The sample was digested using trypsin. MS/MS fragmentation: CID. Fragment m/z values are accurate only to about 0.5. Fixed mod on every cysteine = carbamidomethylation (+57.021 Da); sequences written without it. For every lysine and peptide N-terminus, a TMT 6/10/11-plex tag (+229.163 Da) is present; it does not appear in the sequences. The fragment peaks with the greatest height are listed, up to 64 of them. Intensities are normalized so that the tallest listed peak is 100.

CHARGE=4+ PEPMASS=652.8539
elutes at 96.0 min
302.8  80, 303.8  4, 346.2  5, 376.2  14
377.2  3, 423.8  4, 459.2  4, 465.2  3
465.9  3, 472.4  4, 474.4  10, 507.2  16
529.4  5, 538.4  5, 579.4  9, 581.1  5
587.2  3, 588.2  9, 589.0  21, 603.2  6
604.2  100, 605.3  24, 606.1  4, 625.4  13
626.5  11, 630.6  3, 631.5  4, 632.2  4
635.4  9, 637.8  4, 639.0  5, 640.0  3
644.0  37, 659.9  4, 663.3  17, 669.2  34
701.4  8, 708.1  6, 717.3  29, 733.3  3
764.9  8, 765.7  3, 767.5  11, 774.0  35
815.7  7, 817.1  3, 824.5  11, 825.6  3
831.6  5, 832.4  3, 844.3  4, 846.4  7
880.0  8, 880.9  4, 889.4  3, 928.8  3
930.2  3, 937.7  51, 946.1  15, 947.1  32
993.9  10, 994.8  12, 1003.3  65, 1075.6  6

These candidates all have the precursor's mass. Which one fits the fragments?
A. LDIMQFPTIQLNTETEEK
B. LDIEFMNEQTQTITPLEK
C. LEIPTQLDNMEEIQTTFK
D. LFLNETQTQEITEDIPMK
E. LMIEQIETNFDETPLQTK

The answer is LFLNETQTQEITEDIPMK, option D. Matching the b and y ions to the spectrum gives 4 for A, 6 for B, 2 for C, 15 for D and 10 for E.

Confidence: very high
What each peak is: y1 at 376.2, y2 at 507.2, y3 at 604.2, y3++ at 302.8, y8++ at 588.2, y11++ at 767.5, b3 at 603.2, b5 at 846.4, b7 at 1075.6, b11++ at 774.0, b12++ at 824.5, y3-NH3 at 587.2, b11-H2O++ at 764.9, b13-H2O++ at 880.0, b15-H2O++ at 993.9, y4 or b4 at 717.3, y14++ or b14++ at 946.1, y15++ or b15++ at 1003.3, y1 13C at 377.2, y3 13C at 605.3